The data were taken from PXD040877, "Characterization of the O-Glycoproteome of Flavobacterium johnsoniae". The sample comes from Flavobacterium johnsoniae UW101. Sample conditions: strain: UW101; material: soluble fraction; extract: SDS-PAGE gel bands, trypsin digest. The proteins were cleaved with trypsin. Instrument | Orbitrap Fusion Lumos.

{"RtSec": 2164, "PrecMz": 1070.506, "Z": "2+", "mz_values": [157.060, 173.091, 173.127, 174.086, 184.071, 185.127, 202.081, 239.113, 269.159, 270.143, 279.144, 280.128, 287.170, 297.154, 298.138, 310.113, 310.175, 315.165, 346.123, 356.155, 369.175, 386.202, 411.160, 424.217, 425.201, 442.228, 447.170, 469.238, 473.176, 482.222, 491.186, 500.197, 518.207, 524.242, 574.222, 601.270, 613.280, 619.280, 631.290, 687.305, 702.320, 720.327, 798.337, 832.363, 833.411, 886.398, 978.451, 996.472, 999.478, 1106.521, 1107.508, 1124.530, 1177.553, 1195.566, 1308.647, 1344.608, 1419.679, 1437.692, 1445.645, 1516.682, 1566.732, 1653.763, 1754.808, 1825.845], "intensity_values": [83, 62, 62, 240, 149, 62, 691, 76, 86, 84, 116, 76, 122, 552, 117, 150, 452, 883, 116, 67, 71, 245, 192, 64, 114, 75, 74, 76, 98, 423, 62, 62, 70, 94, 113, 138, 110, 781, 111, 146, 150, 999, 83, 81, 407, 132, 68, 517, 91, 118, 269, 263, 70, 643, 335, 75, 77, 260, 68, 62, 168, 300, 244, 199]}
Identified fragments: y2 +YK (310.175), y3 +D (425.201), y4 +G (482.222), y5 +H (619.280), y6 +T (720.327), y7 +I (833.411), y8 +Y (996.472), y9 +Q (1124.530), y10 +A (1195.566), y11 +L (1308.647), y12 +E (1437.692), y13 +E (1566.732), y14 +S (1653.763), y15 +T (1754.808), y16 +A (1825.845), b2 +NS (202.081), b3 +I (315.165), b4 +A (386.202), b8 (832.363), y5-H2O (601.270), y6-H2O (702.320), y9-H2O (1106.521), y9-NH3 (1107.508), y10-H2O (1177.553), y12-H2O (1419.679), b2-H2O (184.071), b3-H2O (297.154), b3-NH3 (298.138), b4-NH3 (369.175), b5-H2O (469.238), a2 (174.086), a3 (287.170), int(AT) (173.091), int(IA) (185.127), int(TH) (239.113), int(HGD) (310.113), int(SEE) (346.123), int(THGD) (411.160), int(ELAQ) (442.228), int(TSEE) (447.170), int(HGDY) (473.176)
Ranking:
1) NSIATSEELAQYITHGDYK | 99%
Chemical formula: C93H142N24O34
Share of listed intensity explained: 85%
Taxon: Flavobacterium johnsoniae
Residues the ladder does not order: N1-S2, Y18-K19